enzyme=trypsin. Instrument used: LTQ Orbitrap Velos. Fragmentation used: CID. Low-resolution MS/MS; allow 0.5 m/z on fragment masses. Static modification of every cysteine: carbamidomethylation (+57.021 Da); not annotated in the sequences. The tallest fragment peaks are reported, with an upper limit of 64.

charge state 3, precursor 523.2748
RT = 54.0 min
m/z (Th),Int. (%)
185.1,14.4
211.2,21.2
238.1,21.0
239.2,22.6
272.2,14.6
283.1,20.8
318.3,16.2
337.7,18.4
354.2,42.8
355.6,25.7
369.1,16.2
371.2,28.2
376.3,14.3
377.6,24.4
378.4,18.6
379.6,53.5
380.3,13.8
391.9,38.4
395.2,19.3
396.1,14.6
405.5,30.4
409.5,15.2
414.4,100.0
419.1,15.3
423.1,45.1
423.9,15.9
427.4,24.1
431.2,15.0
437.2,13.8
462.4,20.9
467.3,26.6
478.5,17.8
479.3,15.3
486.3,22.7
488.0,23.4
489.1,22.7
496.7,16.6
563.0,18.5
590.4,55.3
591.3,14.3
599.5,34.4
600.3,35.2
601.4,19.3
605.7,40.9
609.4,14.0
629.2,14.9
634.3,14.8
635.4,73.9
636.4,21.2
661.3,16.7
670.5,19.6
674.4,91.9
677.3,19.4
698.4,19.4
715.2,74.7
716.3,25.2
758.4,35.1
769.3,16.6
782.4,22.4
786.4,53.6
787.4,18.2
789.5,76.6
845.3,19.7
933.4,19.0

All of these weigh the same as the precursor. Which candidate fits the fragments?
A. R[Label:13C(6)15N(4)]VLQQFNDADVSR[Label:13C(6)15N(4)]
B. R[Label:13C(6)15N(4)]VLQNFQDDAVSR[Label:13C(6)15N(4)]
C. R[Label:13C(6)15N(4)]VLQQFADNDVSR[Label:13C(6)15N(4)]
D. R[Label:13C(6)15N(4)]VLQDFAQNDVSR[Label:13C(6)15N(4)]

Candidate C. Ion matches (b and y): 13 for A, 5 for B, 16 for C and 8 for D.

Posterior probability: 0.99
Annotated peaks:
185.1 → y1
272.2 → y2
371.2 → y3
486.3 → y4
600.3 → y5
715.2 → y6
786.4 → y7
933.4 → y8
467.3 → y8^2
635.4 → b5
318.3 → b5^2
782.4 → b6
391.9 → b6^2
427.4 → b7^2
599.5 → b10^2
590.4 → b10-18^2
238.1 → a2
636.4 → b5 isotope
716.3 → y6 isotope
787.4 → y7 isotope